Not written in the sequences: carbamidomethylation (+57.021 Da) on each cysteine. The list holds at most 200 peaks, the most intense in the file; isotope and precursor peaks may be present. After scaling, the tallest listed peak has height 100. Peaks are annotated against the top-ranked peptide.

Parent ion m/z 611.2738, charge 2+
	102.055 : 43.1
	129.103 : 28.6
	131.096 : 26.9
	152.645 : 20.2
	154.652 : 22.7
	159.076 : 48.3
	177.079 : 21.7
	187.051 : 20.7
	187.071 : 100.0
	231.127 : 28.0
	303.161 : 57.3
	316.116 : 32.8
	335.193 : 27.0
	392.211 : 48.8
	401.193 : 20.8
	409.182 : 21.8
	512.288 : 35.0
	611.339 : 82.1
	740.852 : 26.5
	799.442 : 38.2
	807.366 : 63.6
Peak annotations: 335.19 = y3 +STK | 392.21 = y4 +G | 807.37 = y7 +DNW | 187.07 = b2 +AD | 316.12 = b3 +E | 129.10 = y1-H2O | 159.08 = a2 | 102.06 = immonium E
Possible sequences:
* ADEVDNWGSTK (confidence 0.99)
Molecular formula: C51H76N14O21; Calculated monoisotopic mass: 1220.5309 Da; Explained intensity: 48%; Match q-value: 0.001

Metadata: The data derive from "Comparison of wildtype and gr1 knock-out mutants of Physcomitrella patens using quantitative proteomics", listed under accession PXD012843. Source organism: Physcomitrium patens. The sample: material: protonema; treatment: low light; mixed genotypes: wild type background (plastid roGFP2 sensor line) and gr1 knockout. The protease here was trypsin. Spectra were acquired by HCD fragmentation; the instrument was Q Exactive.